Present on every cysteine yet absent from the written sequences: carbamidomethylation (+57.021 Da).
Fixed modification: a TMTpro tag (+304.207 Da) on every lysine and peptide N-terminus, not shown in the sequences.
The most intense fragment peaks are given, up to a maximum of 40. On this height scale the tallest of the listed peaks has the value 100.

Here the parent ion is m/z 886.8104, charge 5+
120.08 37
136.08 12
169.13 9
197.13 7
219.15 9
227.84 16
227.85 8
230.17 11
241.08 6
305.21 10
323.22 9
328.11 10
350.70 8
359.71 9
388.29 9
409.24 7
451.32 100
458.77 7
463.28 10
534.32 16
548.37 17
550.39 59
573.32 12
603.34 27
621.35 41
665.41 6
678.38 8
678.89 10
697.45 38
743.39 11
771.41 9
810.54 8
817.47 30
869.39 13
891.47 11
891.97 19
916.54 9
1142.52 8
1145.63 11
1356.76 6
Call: unassigned
Measured neutral mass: 4429.016 Da

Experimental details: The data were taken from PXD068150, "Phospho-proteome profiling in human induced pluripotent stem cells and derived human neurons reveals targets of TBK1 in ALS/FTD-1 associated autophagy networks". The sample is from Homo sapiens. Cell pellets lysed in guanidine HCl, reduced, alkylated, LysC/trypsin digested, TMTpro 18-plex labelled and pooled; TiO2 phosphopeptide enrichment with flow-through kept; high-pH reversed-phase fractionation; Orbitrap LC-MS/MS with HCD MS2. Experimental condition: method: TMTpro 18-plex, Orbitrap HCD MS2. enzyme=trypsin. MS/MS fragmentation: HCD.